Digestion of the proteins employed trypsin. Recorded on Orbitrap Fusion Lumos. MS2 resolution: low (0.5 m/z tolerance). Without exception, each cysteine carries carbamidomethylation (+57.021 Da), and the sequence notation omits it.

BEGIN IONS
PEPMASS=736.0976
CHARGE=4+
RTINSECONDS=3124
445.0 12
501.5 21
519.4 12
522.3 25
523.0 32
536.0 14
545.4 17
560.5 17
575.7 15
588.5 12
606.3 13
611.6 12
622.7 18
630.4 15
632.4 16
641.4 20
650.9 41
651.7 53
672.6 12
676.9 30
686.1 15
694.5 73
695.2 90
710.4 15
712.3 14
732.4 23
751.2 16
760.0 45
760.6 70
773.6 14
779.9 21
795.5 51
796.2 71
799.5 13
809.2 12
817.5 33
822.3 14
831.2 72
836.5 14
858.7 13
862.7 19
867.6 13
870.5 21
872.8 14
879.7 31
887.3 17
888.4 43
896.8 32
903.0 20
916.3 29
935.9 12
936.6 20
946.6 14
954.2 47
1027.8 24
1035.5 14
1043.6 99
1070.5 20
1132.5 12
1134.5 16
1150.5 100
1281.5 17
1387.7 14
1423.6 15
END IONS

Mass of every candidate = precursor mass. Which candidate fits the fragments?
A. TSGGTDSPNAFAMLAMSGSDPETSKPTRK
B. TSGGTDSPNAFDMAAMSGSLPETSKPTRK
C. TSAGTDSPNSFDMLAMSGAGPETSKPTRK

B
How many b and y ions match? 15 for A, 22 for B and 7 for C.

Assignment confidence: 99%
Peak annotations:
522.3 y9²⁺
606.3 b7
650.9 y12²⁺
676.9 b14²⁺
694.5 y13²⁺
712.3 b15²⁺
760.0 y14²⁺
795.5 y15²⁺
799.5 y7-H2O
817.5 y7
831.2 y16²⁺
870.5 b10-H2O
888.4 b10
896.8 y17²⁺
946.6 y8
954.2 y18²⁺
1027.8 y19²⁺
1035.5 b11
1043.6 y9
1132.5 b12-H2O
1150.5 b12
1281.5 b13
1387.7 y13
1423.6 b15